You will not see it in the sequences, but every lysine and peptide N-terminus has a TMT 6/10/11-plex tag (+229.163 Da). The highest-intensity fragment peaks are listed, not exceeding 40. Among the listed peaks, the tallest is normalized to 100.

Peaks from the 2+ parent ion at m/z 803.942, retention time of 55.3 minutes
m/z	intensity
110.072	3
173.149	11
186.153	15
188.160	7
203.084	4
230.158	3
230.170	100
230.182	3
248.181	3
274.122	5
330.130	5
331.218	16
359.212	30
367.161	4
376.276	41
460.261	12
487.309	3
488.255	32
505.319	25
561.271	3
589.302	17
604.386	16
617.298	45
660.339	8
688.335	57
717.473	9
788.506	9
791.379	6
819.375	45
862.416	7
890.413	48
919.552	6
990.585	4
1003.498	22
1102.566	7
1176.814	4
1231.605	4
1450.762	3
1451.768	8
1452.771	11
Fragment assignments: 376.276 is y1 | 505.319 is y2 | 604.386 is y3 | 717.473 is y4 | 788.506 is y5 | 919.552 is y6 | 990.585 is y7 | 359.212 is b1 | 488.255 is b2 | 617.298 is b3 | 688.335 is b4 | 819.375 is b5 | 890.413 is b6 | 1003.498 is b7 | 1102.566 is b8 | 1231.605 is b9 | 487.309 is y2-H2O | 331.218 is a1 | 460.261 is a2 | 589.302 is a3 | 660.339 is a4 | 791.379 is a5 | 862.416 is a6 | 203.084 is internal AM | 274.122 is internal AMA | 330.130 is internal EEA | 230.170 is tag ion
Possible identities:
- EEEAMALVEK (almost certain, 99%)
Mods: only the fixed ones | Formula: C64[13C]8H121N13[15N]2O23S | Monoisotopic mass: 1605.8690 Da | Intensity explained: 88% | Bonds covered: 9 of 9 | Protein match: Cytochrome P450 71A1 (KIW84_053466, A0A9D4WSV0) | Position in protein: 88-97 | Precursor neutral mass: 1605.869 Da

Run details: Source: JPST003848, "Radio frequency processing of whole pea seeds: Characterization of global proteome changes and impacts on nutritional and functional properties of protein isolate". The sample originates from Lathyrus oleraceus subsp. oleraceus. Sample conditions: material: seed protein isolate. Enzymatic digestion was performed using trypsin. MS/MS on Q Exactive, fragmentation by HCD.